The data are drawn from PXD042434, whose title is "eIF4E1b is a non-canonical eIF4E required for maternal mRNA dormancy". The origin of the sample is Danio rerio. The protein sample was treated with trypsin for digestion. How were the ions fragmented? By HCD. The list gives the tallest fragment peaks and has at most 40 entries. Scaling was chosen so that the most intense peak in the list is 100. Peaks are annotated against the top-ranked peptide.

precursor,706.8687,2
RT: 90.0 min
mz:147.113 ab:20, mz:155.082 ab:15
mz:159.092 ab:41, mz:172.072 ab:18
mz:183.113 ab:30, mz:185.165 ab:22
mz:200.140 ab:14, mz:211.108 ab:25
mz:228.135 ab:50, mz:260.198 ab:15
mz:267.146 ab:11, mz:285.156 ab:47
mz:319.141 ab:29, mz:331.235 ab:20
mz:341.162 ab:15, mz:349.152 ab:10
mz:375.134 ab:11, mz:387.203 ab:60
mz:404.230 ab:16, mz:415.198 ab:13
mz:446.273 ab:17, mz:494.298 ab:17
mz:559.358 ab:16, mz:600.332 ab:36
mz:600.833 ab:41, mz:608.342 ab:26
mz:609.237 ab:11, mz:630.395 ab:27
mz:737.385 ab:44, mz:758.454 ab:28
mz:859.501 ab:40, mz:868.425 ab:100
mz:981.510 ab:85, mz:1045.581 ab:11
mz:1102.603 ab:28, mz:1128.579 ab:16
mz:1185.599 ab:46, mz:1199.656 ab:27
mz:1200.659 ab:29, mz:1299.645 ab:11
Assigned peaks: {"147.11": "y1", "172.07": "int NG", "200.14": "a2", "211.11": "b2-NH3", "228.14": "b2", "260.20": "y2", "267.15": "b3-H2O", "285.16": "b3", "319.14": "int NGF", "331.24": "y3", "349.15": "int NYA", "375.13": "int MEN", "415.20": "b4-NH3", "494.30": "y4", "608.34": "y5", "737.39": "y6", "868.43": "y7", "981.51": "y8", "1128.58": "y9", "1185.60": "y10", "1299.65": "y11"}
Rank 1: LNGFLMENYALK
How sure: near certain
Also possible: nothing close
Chemical formula: C65H101N15O18S; Monoisotopic mass: 1411.7170 Da; Explained intensity: 55%; Bonds covered: 11 of 11; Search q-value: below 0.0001; Source protein: Insulin-like growth factor 2 mRNA-binding protein 3 (igf2bp3, Q9PW80); Protein's organism: Danio rerio; Residues whose order the peaks leave open: none
Another precursor seems to contribute: LVPGWTQAITIGR (2+, m/z 706.41): y4 446.27, y5 559.36, y6 630.40, y7 758.45, y8 859.50, y9 1045.58, y10 1102.60, y11 1199.66